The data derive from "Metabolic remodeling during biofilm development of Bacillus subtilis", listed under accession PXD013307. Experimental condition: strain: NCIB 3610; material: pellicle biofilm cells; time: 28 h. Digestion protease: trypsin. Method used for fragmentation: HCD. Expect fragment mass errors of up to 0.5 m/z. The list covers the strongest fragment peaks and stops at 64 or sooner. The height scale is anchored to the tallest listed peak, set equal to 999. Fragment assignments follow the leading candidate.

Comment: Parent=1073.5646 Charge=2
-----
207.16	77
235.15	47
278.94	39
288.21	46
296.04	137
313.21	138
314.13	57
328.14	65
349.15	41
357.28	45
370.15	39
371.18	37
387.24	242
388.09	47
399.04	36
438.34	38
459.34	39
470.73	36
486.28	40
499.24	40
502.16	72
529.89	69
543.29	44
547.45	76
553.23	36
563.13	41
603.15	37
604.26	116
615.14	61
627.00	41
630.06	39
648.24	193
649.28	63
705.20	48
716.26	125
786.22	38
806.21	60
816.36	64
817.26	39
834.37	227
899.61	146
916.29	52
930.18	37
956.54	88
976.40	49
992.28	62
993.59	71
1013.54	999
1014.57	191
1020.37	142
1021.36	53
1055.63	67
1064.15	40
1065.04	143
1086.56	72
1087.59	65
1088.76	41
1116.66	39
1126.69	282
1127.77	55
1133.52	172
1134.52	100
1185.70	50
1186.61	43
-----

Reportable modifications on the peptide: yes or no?
Yes. Modification entry: butyrylation on K4.

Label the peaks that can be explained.
y2 +IR 288.21; y3 +V 387.24; y4 +D 502.16; y6 +TL 716.26; y8 +AE 916.29; y9 +P 1013.54; y10 +L 1126.69; y15²⁺ 899.61; y16²⁺ +N 956.54; b2 +AY 235.15; b3 +N 349.15; b4 +K(+70.04) 547.45; b5 +T 648.24; b6 +G 705.20; b7 +E 834.37; b8 +W 1020.37; b9 +L 1133.52; y3-NH3 370.15; b7-H2O 816.36; a2 207.16; y3 13C 388.09; b5 13C 649.28; y9 13C 1014.57; b8 13C 1021.36; y10 13C 1127.77; b9 13C 1134.52

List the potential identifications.
AYNK(+70.04)TGEWLPAETLDVIR, probability 85%